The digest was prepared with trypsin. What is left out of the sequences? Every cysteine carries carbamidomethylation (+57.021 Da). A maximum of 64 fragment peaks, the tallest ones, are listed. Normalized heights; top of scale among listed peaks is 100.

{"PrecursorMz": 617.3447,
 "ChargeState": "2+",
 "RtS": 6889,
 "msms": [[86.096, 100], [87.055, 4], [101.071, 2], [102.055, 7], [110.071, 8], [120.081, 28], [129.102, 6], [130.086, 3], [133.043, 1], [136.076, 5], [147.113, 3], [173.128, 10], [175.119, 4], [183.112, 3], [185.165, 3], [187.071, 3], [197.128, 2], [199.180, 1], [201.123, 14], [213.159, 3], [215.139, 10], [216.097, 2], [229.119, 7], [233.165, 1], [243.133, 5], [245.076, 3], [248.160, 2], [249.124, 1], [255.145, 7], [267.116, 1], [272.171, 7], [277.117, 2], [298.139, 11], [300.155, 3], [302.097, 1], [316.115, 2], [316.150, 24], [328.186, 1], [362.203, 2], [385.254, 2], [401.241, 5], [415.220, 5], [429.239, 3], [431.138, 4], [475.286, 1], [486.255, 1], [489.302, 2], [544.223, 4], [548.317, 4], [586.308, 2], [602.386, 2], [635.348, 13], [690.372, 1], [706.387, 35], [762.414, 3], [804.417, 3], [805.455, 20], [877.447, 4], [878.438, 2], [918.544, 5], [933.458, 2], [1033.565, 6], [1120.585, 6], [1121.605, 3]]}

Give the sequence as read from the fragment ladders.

The neutral mass calculated from the precursor m/z 617.3447 and charge 2+ is 1232.675 Da.

The y-ion series, read from the C-terminus, with a start of 19.018 (water plus a proton):
y1 175.119: +156.101 = R
y2 272.171: +97.052 = P
y3 385.254: +113.083 = L/I
y4 548.317: +163.063 = Y
y5 635.348: +87.031 = S
y6 706.387: +71.039 = A
y7 805.455: +99.068 = V
y8 918.544: +113.089 = L/I
y9 1033.565: +115.021 = D
From the last y ion up to MH+: 200.12 = a gap that may be L/I + S, or T + V (this step gives no order)

Take a proton (1.007) as the start and read the b series from the N-terminus:
b2 201.123: +200.116 = a gap that may be L/I + S, or T + V (this step gives no order)
b3 316.150: +115.027 = D

What the steps support is (200.116 Da)DLVASYLPR; they leave the rest open. Any L could be I.

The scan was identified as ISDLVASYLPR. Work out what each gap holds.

The gap of 200.116 is IS, calculated 200.116.
Total: 1232.676 Da calculated, 1232.675 Da from the precursor.

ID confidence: 0.99
Assignments: 175.119 [y1] | 272.171 [y2] | 385.254 [y3] | 548.317 [y4] | 635.348 [y5] | 706.387 [y6] | 805.455 [y7] | 918.544 [y8] | 1033.565 [y9] | 201.123 [b2] | 316.150 [b3] | 255.145 [y2-NH3] | 183.112 [b2-H2O] | 298.139 [b3-H2O] | 173.128 [a2] | 185.165 [internal-LV-CO] | 213.159 [internal-LV] | 229.119 [internal-DL] | 328.186 [internal-DLV] | 415.220 [internal-SDLV] | 86.096 [imm. L/I] | 136.076 [imm. Y]
Likely also present: ELIDCLTQLK (2+, m/z 616.83): 147.113 [y1] | 243.133 [b2] | 489.302 [y4] | 602.386 [y5] | 762.414 [y6] | 877.447 [y7]